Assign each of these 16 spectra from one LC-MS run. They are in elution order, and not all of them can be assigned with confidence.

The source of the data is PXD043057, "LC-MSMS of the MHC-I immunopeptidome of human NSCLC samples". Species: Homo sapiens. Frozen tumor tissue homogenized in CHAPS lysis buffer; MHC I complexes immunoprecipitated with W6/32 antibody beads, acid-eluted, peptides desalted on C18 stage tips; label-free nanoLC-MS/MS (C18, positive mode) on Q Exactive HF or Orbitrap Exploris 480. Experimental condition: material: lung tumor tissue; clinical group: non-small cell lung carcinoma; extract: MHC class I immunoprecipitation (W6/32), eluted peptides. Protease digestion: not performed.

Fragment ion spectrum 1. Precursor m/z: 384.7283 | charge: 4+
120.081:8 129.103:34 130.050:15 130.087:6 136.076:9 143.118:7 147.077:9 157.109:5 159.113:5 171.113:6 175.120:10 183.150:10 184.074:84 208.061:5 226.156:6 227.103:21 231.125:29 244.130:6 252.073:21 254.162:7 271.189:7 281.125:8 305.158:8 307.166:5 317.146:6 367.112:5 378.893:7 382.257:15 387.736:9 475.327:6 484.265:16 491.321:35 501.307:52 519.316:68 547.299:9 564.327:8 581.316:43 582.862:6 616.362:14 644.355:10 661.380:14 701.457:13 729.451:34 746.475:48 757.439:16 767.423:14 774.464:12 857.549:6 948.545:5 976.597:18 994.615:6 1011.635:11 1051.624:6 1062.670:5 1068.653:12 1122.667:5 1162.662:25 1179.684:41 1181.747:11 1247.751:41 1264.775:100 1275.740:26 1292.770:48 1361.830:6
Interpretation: RPKHPIKHQGLPQ [0.99]
Elemental formula: C69H114N24O16; Error: -0.2 ppm; Bond coverage: 10 of 12; Precursor neutral mass: 1534.884 Da
Ions assigned:
130.050: y1-NH3
147.077: y1
227.103: y2-NH3
244.130: y2
254.162: b2
382.257: b3
491.321: a4
501.307: b4-H2O
519.316: b4
661.380: int(PIKHQG)
701.457: a6
729.451: b6
857.549: b7
976.597: b8-H2O
994.615: b8
1122.667: b9
1162.662: b10-NH3
1179.684: b10
1264.775: a11
1275.740: b11-NH3
1292.770: b11

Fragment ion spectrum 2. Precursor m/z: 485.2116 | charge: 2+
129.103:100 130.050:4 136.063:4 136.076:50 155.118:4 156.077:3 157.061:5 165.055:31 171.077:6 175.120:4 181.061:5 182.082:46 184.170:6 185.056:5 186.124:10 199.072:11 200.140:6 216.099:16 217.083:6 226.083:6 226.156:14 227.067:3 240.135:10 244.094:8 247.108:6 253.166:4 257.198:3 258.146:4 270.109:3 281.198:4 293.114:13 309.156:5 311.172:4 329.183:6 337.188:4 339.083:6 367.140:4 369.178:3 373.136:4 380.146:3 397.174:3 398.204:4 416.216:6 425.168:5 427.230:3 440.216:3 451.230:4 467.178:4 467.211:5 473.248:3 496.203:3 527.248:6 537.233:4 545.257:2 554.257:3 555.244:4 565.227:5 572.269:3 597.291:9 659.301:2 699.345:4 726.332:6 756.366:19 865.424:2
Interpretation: NEEKASEY [0.90]
Elemental formula: C40H60N10O18; Error: -0.1 ppm; Bond coverage: 5 of 7; Precursor neutral mass: 968.409 Da
Ions assigned:
136.076: imm Y
182.082: y1
216.099: a2
226.083: b2-H2O
227.067: b2-NH3
244.094: b2
293.114: y2-H2O
311.172: int(EKA-H2O)
329.183: int(EKA)
373.136: b3
380.146: y3-H2O
416.216: int(EKAS)
554.257: b5-H2O
555.244: b5-NH3
572.269: b5
597.291: y5
659.301: b6
726.332: y6

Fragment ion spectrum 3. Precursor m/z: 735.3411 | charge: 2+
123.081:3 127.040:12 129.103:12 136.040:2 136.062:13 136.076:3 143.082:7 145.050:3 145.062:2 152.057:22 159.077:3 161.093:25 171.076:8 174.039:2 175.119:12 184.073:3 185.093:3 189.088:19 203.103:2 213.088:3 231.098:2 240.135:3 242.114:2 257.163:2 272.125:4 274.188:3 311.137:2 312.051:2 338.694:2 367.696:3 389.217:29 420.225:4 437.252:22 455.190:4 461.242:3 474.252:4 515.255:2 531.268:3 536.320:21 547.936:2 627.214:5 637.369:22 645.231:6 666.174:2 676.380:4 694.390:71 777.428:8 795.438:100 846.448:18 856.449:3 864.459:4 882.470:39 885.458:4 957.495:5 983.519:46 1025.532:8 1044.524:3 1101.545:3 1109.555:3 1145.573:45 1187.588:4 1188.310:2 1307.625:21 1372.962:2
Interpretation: none found
Precursor neutral mass: 1468.668 Da

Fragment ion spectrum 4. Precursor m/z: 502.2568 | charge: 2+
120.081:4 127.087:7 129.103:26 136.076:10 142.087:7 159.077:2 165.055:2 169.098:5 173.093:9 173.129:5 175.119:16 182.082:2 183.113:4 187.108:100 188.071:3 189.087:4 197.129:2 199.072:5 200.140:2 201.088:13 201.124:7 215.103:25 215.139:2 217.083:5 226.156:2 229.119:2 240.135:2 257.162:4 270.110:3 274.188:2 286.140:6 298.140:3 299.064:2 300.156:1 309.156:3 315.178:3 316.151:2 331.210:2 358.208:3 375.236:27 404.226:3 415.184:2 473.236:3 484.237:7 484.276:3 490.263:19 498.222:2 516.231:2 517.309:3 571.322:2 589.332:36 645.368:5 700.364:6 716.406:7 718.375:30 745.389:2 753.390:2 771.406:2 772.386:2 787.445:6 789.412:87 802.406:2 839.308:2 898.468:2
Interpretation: DVAEVDTVR [0.99]
Elemental formula: C41H70N12O17; Error: +0.9 ppm; Bond coverage: 7 of 8; Precursor neutral mass: 1002.499 Da
Ions assigned:
173.093: int(AE-CO)
173.129: int(TV-CO)
175.119: y1
183.113: int(TV-H2O)
187.108: a2
189.087: int(DT-CO)
199.072: int(DT-H2O)
201.088: int(AE)
201.124: int(TV)
215.103: b2
217.083: int(DT)
229.119: int(EV)
257.162: y2-NH3
274.188: y2
286.140: b3
298.140: int(VDT-H2O)
300.156: int(VAE)
316.151: int(VDT)
358.208: y3-NH3
375.236: y3
415.184: b4
473.236: y4-NH3
490.263: y4
571.322: y5-H2O
589.332: y5
700.364: y6-H2O
718.375: y6
771.406: y7-H2O
772.386: y7-NH3
789.412: y7

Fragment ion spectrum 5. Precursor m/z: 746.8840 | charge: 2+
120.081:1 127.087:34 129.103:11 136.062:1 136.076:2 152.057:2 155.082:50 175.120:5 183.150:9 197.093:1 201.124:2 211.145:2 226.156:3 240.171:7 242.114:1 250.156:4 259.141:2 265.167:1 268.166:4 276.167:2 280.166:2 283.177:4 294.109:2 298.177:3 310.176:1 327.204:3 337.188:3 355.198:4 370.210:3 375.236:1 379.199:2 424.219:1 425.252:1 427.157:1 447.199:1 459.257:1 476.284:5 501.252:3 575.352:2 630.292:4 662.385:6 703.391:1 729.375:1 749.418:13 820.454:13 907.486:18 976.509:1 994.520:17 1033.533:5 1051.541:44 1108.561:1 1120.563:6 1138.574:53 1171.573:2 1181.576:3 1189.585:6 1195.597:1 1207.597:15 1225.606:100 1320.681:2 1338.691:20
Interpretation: GPISSGSSASSVTVTR [0.99]
Elemental formula: C60H105N19O25; Error: +0.4 ppm; Bond coverage: 14 of 15; Precursor neutral mass: 1491.753 Da
Ions assigned:
127.087: a2
155.082: b2
175.120: y1
183.150: int(PI-CO)
201.124: int(IS)
211.145: int(PI)
240.171: a3
250.156: b3-H2O
259.141: y2-NH3
268.166: b3
276.167: y2
280.166: int(PIS-H2O)
298.177: int(PIS)
327.204: a4
337.188: b4-H2O
355.198: b4
375.236: y3
424.219: b5-H2O
459.257: y4-NH3
476.284: y4
575.352: y5
662.385: y6
749.418: y7
820.454: y8
907.486: y9
976.509: y10-H2O
994.520: y10
1033.533: y11-H2O
1051.541: y11
1120.563: y12-H2O
1138.574: y12
1207.597: y13-H2O
1225.606: y13
1320.681: y14-H2O
1338.691: y14

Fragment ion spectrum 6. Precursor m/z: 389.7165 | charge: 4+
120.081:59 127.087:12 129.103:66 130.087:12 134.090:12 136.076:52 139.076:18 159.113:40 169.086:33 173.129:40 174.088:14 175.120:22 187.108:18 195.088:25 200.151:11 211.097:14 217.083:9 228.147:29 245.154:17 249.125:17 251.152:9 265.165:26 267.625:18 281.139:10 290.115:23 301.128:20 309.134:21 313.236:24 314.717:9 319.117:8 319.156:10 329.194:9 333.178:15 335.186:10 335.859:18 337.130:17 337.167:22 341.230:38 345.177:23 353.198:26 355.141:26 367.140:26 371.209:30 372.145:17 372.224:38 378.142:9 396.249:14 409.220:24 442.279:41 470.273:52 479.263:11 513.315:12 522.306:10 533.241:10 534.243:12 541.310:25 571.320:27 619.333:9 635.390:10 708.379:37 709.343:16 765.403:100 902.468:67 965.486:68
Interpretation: RAIEALHGHELRPG [0.99]
Elemental formula: C67H110N24O19; Error: -0.7 ppm; Bond coverage: 10 of 13; Precursor neutral mass: 1554.837 Da
Ions assigned:
200.151: a2
228.147: b2
313.236: a3
329.194: y3
341.230: b3
442.279: y4
470.273: b4
513.315: a5
541.310: b5
571.320: y5
708.379: y6
765.403: y7
902.468: y8

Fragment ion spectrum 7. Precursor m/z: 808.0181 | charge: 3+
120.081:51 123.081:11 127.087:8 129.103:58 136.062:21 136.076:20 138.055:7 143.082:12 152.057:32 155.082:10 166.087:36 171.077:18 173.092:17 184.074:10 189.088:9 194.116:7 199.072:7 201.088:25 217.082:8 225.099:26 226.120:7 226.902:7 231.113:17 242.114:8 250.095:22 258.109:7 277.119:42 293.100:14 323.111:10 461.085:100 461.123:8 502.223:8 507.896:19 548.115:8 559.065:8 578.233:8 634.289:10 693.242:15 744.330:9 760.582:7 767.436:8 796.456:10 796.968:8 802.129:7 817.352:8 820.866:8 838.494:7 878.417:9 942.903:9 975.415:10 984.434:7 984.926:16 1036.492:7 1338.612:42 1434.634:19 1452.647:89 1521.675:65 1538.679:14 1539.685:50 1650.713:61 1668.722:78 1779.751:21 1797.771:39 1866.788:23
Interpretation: HSHSEKATGTSSGANSEESTAAEF [0.99]
Elemental formula: C97H148N30O43; Error: +0.3 ppm; Bond coverage: 12 of 23; Precursor neutral mass: 2421.032 Da
Ions assigned:
120.081: imm F
143.082: int(AA)
155.082: int(AT-H2O)
166.087: y1
171.077: int(TS-H2O)
173.092: int(AT)
189.088: int(TS)
199.072: int(SE-H2O)
201.088: int(AE)
217.082: int(SE)
225.099: b2
277.119: y2-H2O
578.233: b5
634.289: b13(2+)
878.417: b8
942.903: b19(2+)
984.434: b20-H2O(2+)
984.926: b20-NH3(2+)
1036.492: b10
1338.612: b14
1434.634: b15-H2O
1452.647: b15
1521.675: b16-H2O
1539.685: b16
1650.713: b17-H2O
1668.722: b17
1779.751: b18-H2O
1797.771: b18
1866.788: b19-H2O

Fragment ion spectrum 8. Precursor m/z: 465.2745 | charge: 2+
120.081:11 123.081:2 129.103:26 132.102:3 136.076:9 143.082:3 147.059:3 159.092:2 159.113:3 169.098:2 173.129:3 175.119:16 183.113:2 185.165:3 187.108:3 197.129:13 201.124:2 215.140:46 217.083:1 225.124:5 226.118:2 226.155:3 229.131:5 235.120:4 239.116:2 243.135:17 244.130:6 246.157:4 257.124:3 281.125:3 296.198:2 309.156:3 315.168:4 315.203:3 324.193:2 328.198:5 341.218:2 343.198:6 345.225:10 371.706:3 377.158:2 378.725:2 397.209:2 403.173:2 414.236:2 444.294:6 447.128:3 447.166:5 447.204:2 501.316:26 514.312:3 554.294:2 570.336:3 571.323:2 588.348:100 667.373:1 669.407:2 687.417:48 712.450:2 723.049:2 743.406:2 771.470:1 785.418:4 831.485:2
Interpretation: ELVSGVVAR [0.99]
Elemental formula: C40H72N12O13; Error: +0.3 ppm; Bond coverage: 7 of 8; Precursor neutral mass: 928.534 Da
Ions assigned:
159.113: int(VS-CO)
169.098: int(VS-H2O)
175.119: y1
187.108: int(VS)
215.140: a2
225.124: b2-H2O
226.118: int(VSG-H2O)
229.131: y2-NH3
243.135: b2
244.130: int(VSG)
246.157: y2
324.193: b3-H2O
328.198: y3-NH3
343.198: int(VSGV)
345.225: y3
444.294: y4
501.316: y5
570.336: y6-H2O
571.323: y6-NH3
588.348: y6
669.407: y7-H2O
687.417: y7

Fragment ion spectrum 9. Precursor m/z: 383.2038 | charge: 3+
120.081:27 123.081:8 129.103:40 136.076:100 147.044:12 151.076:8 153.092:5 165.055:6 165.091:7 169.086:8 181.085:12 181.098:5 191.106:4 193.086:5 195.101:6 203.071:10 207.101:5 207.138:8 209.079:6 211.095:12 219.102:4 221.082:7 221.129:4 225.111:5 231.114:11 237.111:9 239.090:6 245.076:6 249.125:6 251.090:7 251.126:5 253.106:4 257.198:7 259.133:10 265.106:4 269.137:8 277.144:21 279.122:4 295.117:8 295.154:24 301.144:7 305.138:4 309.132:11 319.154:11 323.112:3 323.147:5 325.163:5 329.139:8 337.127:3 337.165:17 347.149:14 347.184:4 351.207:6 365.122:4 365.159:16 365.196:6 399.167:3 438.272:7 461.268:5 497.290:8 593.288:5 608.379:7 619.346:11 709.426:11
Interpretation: unknown
Precursor neutral mass: 1146.590 Da

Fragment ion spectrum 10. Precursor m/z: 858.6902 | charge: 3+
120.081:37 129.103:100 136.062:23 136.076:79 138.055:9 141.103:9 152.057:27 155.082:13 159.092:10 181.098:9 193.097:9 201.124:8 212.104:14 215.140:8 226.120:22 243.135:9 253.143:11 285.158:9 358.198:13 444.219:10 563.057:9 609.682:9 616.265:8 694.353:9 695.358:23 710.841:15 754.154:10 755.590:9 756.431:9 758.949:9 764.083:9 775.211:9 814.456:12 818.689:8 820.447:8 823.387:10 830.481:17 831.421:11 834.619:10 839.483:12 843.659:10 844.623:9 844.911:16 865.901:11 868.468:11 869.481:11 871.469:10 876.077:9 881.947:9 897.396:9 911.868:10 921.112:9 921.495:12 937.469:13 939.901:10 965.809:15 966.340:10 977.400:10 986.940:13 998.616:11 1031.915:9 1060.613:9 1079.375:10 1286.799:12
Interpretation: no reliable match
Precursor neutral mass: 2573.049 Da

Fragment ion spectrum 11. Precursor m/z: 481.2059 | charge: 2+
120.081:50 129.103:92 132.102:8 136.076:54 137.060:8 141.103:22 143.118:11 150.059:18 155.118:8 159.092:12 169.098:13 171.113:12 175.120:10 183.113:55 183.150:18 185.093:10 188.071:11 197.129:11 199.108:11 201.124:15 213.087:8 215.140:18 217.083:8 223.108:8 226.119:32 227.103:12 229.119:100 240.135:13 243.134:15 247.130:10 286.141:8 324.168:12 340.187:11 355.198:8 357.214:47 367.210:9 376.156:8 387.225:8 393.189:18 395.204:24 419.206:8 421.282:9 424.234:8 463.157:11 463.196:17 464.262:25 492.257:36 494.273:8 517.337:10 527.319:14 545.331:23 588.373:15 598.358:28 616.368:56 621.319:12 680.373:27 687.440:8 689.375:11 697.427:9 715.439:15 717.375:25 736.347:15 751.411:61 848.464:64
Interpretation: no reliable match
Precursor neutral mass: 960.397 Da

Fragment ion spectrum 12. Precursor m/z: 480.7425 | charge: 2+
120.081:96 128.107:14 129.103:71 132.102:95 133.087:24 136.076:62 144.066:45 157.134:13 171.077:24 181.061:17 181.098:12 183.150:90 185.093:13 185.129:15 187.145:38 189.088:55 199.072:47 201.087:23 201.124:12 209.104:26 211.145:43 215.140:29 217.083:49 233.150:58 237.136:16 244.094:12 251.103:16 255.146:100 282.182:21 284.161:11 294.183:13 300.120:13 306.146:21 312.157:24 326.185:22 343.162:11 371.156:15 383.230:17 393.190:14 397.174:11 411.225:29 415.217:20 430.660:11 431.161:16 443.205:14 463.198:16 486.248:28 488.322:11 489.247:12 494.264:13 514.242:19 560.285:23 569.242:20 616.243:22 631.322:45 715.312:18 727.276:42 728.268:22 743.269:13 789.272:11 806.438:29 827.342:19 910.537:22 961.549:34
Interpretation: DTIAAYAHV [0.99]
Elemental formula: C43H65N11O14; Error: -0.8 ppm; Bond coverage: 6 of 8; Precursor neutral mass: 959.470 Da
Ions assigned:
136.076: imm Y
189.088: a2
199.072: b2-H2O
217.083: b2
237.136: y2-H2O
255.146: y2
306.146: int(AAY)
312.157: b3-H2O
326.185: y3
443.205: int(AYAH)
489.247: y4
560.285: y5
631.322: y6

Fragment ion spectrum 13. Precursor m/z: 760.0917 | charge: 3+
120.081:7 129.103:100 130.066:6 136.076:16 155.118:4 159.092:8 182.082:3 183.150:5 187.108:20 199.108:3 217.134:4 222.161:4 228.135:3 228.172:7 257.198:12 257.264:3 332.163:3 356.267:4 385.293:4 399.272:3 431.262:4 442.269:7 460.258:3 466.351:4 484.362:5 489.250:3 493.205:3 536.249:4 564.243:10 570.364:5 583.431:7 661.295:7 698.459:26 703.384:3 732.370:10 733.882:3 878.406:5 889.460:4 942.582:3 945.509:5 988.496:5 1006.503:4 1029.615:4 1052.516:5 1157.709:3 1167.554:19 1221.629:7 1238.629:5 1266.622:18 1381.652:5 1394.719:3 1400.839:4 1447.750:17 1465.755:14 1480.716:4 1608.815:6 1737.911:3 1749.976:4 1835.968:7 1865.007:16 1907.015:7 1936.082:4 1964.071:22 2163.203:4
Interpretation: KKKVVDPFSKKDWYDVKAP [0.99]
Elemental formula: C108H168N26O28; Error: +0.5 ppm; Bond coverage: 14 of 18; Precursor neutral mass: 2277.253 Da
Ions assigned:
120.081: imm F
129.103: b2(2+)
136.076: imm Y
159.092: imm W
187.108: y2
228.172: int(KV)
257.198: b2
332.163: int(PFS)
356.267: int(KKV)
385.293: b3
442.269: int(KVVD)
460.258: int(PFSK)
466.351: b4-H2O
484.362: b4
564.243: int(WYDV)
583.431: b5
698.459: b6
703.384: int(PFSKKD)
942.582: b8
1029.615: b9
1157.709: b10
1400.839: b12
1465.755: y12-H2O
1749.976: b14
1865.007: b15
1936.082: a16
1964.071: b16
2163.203: b18

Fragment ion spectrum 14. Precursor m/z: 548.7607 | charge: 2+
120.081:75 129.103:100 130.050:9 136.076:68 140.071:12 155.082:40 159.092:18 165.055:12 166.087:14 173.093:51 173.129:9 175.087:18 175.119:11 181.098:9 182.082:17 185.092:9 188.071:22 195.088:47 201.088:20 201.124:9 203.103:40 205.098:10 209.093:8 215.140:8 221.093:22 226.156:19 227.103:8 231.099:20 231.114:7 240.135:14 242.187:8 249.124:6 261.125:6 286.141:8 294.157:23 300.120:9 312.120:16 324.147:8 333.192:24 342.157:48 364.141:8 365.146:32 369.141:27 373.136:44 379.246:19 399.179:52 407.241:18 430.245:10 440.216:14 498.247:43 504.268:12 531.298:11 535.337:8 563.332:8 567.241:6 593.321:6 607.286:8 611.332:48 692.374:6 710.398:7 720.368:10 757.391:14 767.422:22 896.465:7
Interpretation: (-17.03)-QPMPETPKW [0.85]
Elemental formula: C51H73N11O14S; Error: +0.8 ppm; Bond coverage: 6 of 8; Precursor neutral mass: 1095.507 Da
Ions assigned:
159.092: imm W
181.098: a2
205.098: y1
209.093: b2
333.192: y2
430.245: y3
531.298: y4
757.391: y6

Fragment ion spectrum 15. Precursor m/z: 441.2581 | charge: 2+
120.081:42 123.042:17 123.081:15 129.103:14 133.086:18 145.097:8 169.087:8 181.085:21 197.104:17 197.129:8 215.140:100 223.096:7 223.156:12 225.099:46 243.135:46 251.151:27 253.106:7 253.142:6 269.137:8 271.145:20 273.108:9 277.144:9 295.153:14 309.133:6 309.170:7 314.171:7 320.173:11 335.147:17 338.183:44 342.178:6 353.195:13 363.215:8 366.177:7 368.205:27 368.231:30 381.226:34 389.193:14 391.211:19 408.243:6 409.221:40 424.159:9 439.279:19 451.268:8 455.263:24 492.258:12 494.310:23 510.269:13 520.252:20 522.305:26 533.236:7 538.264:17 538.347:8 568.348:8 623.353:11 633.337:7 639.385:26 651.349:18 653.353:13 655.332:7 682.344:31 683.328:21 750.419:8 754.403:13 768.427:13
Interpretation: LEALSHLV [0.98]
Elemental formula: C40H68N10O12; Error: -0.2 ppm; Bond coverage: 6 of 7; Precursor neutral mass: 880.502 Da
Ions assigned:
215.140: a2
243.135: b2
314.171: b3
320.173: int(LSH-H2O)
338.183: int(LSH)
368.231: y3
409.221: int(ALSH)
451.268: int(LSHL)
455.263: y4
568.348: y5
623.353: a6
633.337: b6-H2O
639.385: y6
651.349: b6
750.419: y7-H2O
768.427: y7

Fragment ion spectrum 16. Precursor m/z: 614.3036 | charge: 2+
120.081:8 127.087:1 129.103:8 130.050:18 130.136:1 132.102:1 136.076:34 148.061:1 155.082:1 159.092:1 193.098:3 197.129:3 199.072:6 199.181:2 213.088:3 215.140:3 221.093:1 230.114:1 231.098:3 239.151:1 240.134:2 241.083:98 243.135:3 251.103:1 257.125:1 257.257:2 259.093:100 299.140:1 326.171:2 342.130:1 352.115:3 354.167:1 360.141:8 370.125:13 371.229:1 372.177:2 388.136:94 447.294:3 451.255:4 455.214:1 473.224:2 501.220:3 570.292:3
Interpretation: unidentified
Precursor neutral mass: 1226.593 Da